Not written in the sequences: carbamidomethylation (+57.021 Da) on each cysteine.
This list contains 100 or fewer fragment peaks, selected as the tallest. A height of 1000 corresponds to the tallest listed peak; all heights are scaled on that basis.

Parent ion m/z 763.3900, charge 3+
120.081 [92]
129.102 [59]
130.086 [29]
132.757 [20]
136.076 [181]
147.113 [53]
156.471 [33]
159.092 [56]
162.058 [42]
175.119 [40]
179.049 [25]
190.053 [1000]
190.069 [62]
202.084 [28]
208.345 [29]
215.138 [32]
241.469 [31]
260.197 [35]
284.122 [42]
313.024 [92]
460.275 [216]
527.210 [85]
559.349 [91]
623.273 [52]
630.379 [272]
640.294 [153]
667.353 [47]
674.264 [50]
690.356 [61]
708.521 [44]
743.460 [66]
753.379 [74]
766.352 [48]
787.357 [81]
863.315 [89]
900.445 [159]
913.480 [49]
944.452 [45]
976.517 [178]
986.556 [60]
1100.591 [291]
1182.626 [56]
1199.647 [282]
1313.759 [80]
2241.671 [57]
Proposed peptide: (+42.01)-M(+15.99)FPGENELIVNDQLAVAELK - 99%
Calculated monoisotopic mass: 2287.1406 Da
Error: +3.3 ppm
Protein match: RWD domain-containing protein 2B (RWDD2B, P57060)
Protein positions: 49-68
Precursor neutral mass: 2287.148 Da
Marked peaks:
147.11,y1 +K
260.20,y2 +L
460.28,y4 +AE
559.35,y5 +V
630.38,y6 +A
743.46,y7 +L
986.56,y9 +DQ
1100.59,y10 +N
1199.65,y11 +V
976.52,y18^2
190.05,b1 +(+42.01)-M(+15.99)
863.32,b7
129.10,y1-18
130.09,y1-17
1182.63,y11-17
162.06,a1
284.12,internal-PGE
527.21,internal-PGENE
640.29,internal-PGENEL
120.08,immonium F

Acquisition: Taxon: Homo sapiens. Fragmentation used: HCD.